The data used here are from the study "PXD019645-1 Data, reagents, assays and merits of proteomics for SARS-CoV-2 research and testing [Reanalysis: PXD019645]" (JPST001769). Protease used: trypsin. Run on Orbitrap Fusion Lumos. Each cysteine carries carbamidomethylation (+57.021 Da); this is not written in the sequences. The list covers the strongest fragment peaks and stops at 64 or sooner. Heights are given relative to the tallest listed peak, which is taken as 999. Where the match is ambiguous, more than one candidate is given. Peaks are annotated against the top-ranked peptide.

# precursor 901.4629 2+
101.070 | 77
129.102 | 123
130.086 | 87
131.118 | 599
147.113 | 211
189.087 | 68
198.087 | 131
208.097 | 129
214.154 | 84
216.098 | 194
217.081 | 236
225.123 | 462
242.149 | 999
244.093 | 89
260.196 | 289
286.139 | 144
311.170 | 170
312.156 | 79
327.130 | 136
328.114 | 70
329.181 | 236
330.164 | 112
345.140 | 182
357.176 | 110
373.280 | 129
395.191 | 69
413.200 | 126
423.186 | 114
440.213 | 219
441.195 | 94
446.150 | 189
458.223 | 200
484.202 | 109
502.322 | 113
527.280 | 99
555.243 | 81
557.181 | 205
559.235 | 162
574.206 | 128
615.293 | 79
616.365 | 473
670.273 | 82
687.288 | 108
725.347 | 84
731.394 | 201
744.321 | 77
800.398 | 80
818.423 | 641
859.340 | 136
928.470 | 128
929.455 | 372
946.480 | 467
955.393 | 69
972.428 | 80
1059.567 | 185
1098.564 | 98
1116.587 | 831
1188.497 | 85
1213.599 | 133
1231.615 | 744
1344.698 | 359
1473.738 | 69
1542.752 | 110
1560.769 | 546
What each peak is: 101.070 = imm Q, 129.102 = y(1)-H2O, 130.086 = y(1)-NH3, 147.113 = y(1), 189.087 = internal-SE-CO, 198.087 = internal-QS-H2O, 214.154 = a(2), 216.098 = internal-QS, 217.081 = internal-SE, 225.123 = b(2)-NH3, 242.149 = b(2), 244.093 = internal-NE, 260.196 = y(2), 286.139 = internal-LDG, 311.170 = b(3)-H2O, 312.156 = b(3)-NH3, 327.130 = internal-QSE-H2O, 329.181 = b(3), 330.164 = internal-SEL, 345.140 = internal-QSE, 357.176 = internal-NEI, 373.280 = y(3), 440.213 = b(4)-H2O, 441.195 = b(4)-NH3, 446.150 = internal-SDNE, 458.223 = b(4), 502.322 = y(4), 616.365 = y(5), 725.347 = b(7)-H2O, 731.394 = y(6), 818.423 = y(7), 928.470 = y(8)-H2O, 929.455 = y(8)-NH3, 946.480 = y(8), 1059.567 = y(9), 1116.587 = y(10), 1213.599 = y(11)-H2O, 1231.615 = y(11), 1344.698 = y(12), 1473.738 = y(13), 1560.769 = y(14)
Proposed sequence: IQSELDGLQSDNEILK (prob. 99%)
Elemental formula: C76H128N20O30; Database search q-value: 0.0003; Neutral mass: 1800.911 Da